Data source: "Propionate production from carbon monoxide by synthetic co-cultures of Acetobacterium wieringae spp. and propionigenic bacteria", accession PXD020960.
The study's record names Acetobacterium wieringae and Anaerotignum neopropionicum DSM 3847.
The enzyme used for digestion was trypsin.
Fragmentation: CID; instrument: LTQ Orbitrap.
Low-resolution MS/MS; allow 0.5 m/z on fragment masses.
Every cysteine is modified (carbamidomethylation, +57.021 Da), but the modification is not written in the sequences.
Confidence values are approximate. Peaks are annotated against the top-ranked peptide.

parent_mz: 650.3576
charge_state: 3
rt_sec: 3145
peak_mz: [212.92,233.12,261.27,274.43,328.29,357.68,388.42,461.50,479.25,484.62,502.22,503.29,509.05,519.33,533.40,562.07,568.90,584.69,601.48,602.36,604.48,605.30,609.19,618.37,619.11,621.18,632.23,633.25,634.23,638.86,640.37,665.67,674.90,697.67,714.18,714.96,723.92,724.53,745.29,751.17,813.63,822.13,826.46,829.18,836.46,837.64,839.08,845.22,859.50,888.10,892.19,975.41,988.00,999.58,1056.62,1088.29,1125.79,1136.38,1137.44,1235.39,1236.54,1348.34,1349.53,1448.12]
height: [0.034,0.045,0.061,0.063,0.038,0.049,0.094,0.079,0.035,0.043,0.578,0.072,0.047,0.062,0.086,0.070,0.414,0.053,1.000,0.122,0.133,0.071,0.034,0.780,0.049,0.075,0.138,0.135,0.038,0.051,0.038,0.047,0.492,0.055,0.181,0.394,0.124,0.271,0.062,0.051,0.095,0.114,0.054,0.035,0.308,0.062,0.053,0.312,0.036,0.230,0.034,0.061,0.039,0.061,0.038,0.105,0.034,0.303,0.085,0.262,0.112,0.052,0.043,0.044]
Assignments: 388.42 [y3] | 502.22 [y4] | 601.48 [y5] | 714.18 [y6] | 357.68 [y6++] | 813.63 [y7] | 999.58 [y9] | 845.22 [y15++] | 562.07 [b5] | 822.13 [b7] | 533.40 [b9++] | 1136.38 [b10] | 568.90 [b10++] | 1235.39 [b11] | 618.37 [b11++] | 674.90 [b12++] | 724.53 [b13++] | 888.10 [b16++] | 609.19 [b11-H2O++] | 233.12 [a2] | 503.29 [y4 iso1] | 602.36 [y5 iso1] | 1137.44 [b10 iso1] | 1236.54 [b11 iso1]
Candidates, best first:
  FIAETFLQDAVLVNNVR (prob. 99%)
PTMs: none
Elemental formula: C89H141N23O26
Theoretical neutral mass: 1948.0418 Da
Precursor mass error: +4.7 ppm
Explained intensity: 66%
Protein: Purine nucleoside phosphorylase DeoD-type (deoD, A0A136WHE8)
Position in protein: 28-44
Protein's organism: Anaerotignum neopropionicum